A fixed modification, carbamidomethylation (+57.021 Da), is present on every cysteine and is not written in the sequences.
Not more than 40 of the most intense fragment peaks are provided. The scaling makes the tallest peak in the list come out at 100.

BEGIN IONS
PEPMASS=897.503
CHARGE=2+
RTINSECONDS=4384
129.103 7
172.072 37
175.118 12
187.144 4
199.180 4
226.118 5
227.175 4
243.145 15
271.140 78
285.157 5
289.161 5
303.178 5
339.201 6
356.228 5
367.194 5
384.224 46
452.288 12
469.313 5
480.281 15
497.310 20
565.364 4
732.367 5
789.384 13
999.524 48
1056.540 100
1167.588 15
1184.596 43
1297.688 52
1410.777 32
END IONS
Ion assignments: b2 at 172.072 | y1 at 175.118 | internal-II-CO at 199.180 | internal-II at 227.175 | a3 at 243.145 | b3 at 271.140 | y2 at 289.161 | a4 at 356.228 | b4-NH3 at 367.194 | b4 at 384.224 | a5 at 469.313 | b5-NH3 at 480.281 | b5 at 497.310 | y7 at 732.367 | y8 at 789.384 | y10 at 999.524 | y11 at 1056.540 | y12-NH3 at 1167.588 | y12 at 1184.596 | y13 at 1297.688 | y14 at 1410.777
Call: GNVIILQGPLGGSGEINR
Probability correct: 0.90
Other possibilities: nothing close
Mods: none
Chemical formula: C77H132N24O25
Intensity explained: 92%
Cleavages seen: 11 of 17
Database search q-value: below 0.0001

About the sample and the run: Taxonomy: Microbacterium sp. Experimental condition: strain: HG3. Digested with trypsin. Recorded on Q Exactive HF.